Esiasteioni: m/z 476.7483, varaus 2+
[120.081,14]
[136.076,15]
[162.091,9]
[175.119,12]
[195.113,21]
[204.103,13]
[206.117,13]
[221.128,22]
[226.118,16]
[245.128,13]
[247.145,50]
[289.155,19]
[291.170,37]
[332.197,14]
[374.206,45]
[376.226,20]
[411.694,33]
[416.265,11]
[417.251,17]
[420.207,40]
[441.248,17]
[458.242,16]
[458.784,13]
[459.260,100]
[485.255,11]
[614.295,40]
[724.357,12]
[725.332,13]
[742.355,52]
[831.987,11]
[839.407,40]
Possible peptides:
#1 IPQEFYR	99%
Modifications: none
Formula: C45H65N11O12
Monoisotopic mass: 951.4814 Da
Precursor error: +0.7 ppm
Cleavages seen: 5 of 6
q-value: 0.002
Specificity: one end was not made by the enzyme
Assignments: 175.119 [y1] | 485.255 [y3] | 614.295 [y4] | 742.355 [y5] | 839.407 [y6] | 420.207 [y6^2] | 725.332 [y5-NH3] | 411.694 [y6-NH3^2] | 120.081 [immonium F] | 136.076 [immonium Y]

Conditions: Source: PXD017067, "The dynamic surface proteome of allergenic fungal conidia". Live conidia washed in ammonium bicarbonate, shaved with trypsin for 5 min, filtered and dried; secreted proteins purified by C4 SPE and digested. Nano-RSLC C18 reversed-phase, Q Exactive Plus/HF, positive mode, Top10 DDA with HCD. Recorded for this sample: material: resting conidia. The digest was prepared with trypsin.